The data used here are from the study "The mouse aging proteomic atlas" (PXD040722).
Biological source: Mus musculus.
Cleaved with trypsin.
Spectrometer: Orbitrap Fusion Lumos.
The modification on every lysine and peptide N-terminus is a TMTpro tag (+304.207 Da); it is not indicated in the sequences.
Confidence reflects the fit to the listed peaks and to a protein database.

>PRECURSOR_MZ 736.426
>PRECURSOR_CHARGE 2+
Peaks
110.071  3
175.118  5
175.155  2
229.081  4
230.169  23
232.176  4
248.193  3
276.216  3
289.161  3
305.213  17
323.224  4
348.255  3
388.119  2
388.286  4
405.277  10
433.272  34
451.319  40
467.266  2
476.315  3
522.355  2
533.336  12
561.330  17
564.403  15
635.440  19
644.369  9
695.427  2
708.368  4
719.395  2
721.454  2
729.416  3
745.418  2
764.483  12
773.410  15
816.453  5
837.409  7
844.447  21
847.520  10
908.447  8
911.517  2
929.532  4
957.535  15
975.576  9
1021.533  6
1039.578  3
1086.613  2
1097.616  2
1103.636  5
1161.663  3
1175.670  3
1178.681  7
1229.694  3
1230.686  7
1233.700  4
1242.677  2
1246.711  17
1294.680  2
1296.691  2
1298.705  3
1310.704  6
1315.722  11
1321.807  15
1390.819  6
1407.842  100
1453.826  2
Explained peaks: 451.319 -> y1 +K, 564.403 -> y2 +L, 635.440 -> y3 +A, 764.483 -> y4 +E, 911.517 -> y5 +M(ox), 1039.578 -> y6 +Q, 433.272 -> b1 +Q, 561.330 -> b2 +Q, 708.368 -> b3 +M(ox), 837.409 -> b4 +E, 908.447 -> b5 +A, 1021.533 -> b6 +L, 847.520 -> y5-CH4SO, 975.576 -> y6-CH4SO, 644.369 -> b3-CH4SO, 773.410 -> b4-CH4SO, 844.447 -> b5-CH4SO, 957.535 -> b6-CH4SO, 405.277 -> a1, 533.336 -> a2, 305.213 -> cleaved tag
Best candidate: QQM(ox)EALK (high, 99%)
Mods: oxidation on M3
Elemental formula: C51[13C]14H112N12[15N]4O19S
Bond coverage: 6 of 6
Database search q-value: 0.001
From protein: Pulmonary surfactant-associated protein D (Sftpd, P50404)
Position in protein: 228-234
Protein's organism: Mus musculus
Observed mass: 1470.837 Da